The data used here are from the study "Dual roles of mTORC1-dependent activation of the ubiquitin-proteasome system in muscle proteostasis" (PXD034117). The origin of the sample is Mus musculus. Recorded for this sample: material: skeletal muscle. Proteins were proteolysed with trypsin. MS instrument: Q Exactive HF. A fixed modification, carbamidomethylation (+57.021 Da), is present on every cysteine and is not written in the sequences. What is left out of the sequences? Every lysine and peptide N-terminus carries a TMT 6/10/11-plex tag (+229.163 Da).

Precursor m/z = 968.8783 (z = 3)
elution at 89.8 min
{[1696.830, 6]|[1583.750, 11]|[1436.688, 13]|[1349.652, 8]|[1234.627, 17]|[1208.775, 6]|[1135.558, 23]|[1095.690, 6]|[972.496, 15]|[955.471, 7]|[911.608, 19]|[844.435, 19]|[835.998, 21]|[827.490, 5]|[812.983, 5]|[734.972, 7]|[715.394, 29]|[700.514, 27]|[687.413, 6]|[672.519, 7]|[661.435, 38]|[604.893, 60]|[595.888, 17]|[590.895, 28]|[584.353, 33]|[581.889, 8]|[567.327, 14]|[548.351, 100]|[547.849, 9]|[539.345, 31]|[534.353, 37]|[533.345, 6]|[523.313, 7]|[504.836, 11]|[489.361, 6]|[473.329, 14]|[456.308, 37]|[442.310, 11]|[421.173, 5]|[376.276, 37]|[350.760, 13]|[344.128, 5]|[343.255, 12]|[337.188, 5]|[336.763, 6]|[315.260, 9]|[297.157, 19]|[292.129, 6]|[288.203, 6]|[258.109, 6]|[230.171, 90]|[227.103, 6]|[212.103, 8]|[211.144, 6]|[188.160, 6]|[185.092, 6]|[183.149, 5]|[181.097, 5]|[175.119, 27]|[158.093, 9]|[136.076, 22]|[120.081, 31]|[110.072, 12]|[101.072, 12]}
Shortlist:
- LKPNPSLLFSDVYQEMPAQLR (0.99)
Chemical formula: C127[13C]8H216N30[15N]2O36S
Precursor mass error: +5.0 ppm
Explained intensity: 79%
Bond coverage: 17 of 20
Protein match: 2-oxoisovalerate dehydrogenase subunit alpha, mitochondrial (Bckdha, P50136)
Precursor neutral mass: 2903.613 Da
Residues whose order the peaks leave open: P3-N4, P17-Q19
Peak annotations:
m/z 175.119: y1
m/z 288.203: y2
m/z 584.353: y5
m/z 715.394: y6
m/z 844.435: y7
m/z 972.496: y8
m/z 1135.558: y9
m/z 1234.627: y10
m/z 1349.652: y11
m/z 1436.688: y12
m/z 1583.750: y13
m/z 1696.830: y14
m/z 343.255: b1
m/z 700.514: b2
m/z 350.760: b2 2+
m/z 911.608: b4
m/z 456.308: b4 2+
m/z 504.836: b5 2+
m/z 1095.690: b6
m/z 548.351: b6 2+
m/z 1208.775: b7
m/z 604.893: b7 2+
m/z 661.435: b8 2+
m/z 734.972: b9 2+
m/z 835.998: b11 2+
m/z 158.093: y1-NH3
m/z 567.327: y5-NH3
m/z 955.471: y8-NH3
m/z 539.345: b6-H2O 2+
m/z 595.888: b7-H2O 2+
m/z 827.490: b11-NH3 2+
m/z 315.260: a1
m/z 672.519: a2
m/z 185.092: internal-PS
m/z 212.103: internal-PN
m/z 258.109: internal-QE
m/z 292.129: internal-YQ
m/z 297.157: internal-PAQ
m/z 421.173: internal-YQE
m/z 101.072: imm Q
m/z 120.081: imm F
m/z 136.076: imm Y
m/z 230.171: intact tag